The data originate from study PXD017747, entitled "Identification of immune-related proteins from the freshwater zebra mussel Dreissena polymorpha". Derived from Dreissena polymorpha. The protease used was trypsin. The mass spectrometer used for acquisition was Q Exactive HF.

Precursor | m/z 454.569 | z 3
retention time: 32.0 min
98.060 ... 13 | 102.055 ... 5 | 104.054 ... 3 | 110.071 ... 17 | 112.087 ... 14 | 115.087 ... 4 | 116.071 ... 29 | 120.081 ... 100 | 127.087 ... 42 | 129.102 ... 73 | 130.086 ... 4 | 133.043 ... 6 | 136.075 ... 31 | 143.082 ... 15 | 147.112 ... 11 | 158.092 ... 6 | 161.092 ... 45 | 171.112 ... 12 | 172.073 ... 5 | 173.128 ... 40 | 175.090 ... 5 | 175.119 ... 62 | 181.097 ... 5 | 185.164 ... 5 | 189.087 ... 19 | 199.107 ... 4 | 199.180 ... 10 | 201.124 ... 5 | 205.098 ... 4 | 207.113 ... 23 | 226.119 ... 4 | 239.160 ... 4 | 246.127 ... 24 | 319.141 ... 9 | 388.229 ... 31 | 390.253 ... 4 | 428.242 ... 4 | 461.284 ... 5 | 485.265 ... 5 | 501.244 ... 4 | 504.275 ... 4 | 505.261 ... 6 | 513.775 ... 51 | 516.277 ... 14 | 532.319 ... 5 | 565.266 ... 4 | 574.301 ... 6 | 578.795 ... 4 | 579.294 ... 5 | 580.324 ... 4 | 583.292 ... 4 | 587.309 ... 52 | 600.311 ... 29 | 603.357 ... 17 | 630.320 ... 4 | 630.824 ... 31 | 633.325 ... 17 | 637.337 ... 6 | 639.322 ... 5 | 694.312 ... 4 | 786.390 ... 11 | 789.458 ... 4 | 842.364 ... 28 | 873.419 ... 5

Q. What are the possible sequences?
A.
1) TSFGNVRPDVNR (prob. 99%)

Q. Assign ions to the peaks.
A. imm. R-NH3 112.087; imm. F 120.081; y1-NH3 158.092; a2 161.092; GN internal 172.073; y1 175.119; b2 189.087; FG internal 205.098; FGN internal 319.141; y3 388.229; y7++ 428.242; y8++ 485.265; y9-NH3++ 505.261; y9++ 513.775; y10-NH3++ 578.795; y10-NH3++ isotope 579.294; y10++ 587.309; y5 600.311; y11++ 630.824

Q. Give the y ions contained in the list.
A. y1, y3, y5, y7, y8, y9, y10 and y11.